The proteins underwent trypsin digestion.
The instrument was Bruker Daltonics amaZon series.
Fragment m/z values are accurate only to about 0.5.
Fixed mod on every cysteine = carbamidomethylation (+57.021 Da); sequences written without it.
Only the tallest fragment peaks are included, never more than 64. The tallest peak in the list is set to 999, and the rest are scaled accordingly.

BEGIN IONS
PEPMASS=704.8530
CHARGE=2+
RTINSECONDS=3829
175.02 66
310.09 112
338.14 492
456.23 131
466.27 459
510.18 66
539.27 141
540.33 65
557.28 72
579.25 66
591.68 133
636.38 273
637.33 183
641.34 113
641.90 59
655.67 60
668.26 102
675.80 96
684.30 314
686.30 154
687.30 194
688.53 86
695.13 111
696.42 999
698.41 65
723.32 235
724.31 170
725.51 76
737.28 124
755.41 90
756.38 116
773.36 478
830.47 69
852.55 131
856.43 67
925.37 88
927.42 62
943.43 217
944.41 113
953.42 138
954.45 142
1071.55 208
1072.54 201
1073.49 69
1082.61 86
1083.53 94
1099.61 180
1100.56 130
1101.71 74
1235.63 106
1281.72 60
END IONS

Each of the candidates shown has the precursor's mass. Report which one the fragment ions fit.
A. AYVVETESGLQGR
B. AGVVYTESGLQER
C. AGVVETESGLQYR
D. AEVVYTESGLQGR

Candidate C, AGVVETESGLQYR.

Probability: 99%
Ions assigned: 175.02 [y1] | 338.14 [y2] | 456.23 [b5] | 466.27 [y3] | 539.27 [b6-H2O] | 540.33 [b6-H2O M+1] | 557.28 [b6] | 579.25 [y4] | 636.38 [y5] | 668.26 [b7-H2O] | 686.30 [b7] | 723.32 [y6] | 755.41 [b8-H2O] | 773.36 [b8] | 830.47 [b9] | 852.55 [y7] | 925.37 [b10-H2O] | 943.43 [b10] | 944.41 [b10 M+1] | 953.42 [y8] | 1071.55 [b11] | 1082.61 [y9]